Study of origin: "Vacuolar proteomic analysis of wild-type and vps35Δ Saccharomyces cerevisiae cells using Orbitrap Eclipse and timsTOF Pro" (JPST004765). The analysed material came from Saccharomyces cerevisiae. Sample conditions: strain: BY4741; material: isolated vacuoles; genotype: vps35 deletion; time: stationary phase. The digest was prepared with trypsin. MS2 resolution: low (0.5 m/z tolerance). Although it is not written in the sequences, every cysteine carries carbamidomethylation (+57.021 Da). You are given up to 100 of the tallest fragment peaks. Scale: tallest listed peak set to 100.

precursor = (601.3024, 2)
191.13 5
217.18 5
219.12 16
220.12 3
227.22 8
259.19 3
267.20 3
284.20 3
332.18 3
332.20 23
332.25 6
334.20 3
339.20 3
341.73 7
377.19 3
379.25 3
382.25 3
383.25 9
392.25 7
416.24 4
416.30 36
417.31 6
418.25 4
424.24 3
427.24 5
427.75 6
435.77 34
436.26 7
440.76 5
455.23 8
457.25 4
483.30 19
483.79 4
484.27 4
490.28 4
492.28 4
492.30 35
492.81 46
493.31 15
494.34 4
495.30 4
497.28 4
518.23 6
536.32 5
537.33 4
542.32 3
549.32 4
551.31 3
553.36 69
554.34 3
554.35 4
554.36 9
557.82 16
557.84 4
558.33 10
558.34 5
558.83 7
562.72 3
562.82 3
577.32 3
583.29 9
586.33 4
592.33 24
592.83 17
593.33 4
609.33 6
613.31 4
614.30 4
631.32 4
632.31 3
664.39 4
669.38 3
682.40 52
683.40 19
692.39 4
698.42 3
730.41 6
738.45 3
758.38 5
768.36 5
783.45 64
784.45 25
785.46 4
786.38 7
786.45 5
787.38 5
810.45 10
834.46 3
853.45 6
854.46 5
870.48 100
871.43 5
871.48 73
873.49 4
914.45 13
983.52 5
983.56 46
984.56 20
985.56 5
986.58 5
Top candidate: SMLSTEHQLR
How sure: secure, 99%
Modified residues: none
Elemental formula: C49H84N16O17S
Calculated mass: 1200.5921 Da
Mass error: -1.5 ppm
Matched intensity: 59%
Bonds covered: 8 of 9
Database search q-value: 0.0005
From protein: Meiotic sister chromatid recombination protein 1 (MSC1, Q03104)
Protein positions: 360-369
Protein's organism: Saccharomyces cerevisiae
Cleavage: one end was not made by the enzyme
Order not shown by the fragments: L9-R10
Labelled peaks:
191.13,a2
219.12,b2
332.20,b3
383.25,y6-H2O^2
416.30,y3
417.31,y3 13C
435.77,y7^2
483.30,y8-H2O^2
492.30,y8^2
536.32,y4-NH3
553.36,y4
554.34,y4 13C
557.82,y9^2
592.33,precursor-H2O^2
631.32,b6-H2O
664.39,y5-H2O
682.40,y5
683.40,y5 13C
768.36,b7-H2O
783.45,y6
784.45,y6 13C
786.38,b7
853.45,y7-NH3
870.48,y7
871.43,y7 13C
914.45,b8
983.56,y8
984.56,y8 13C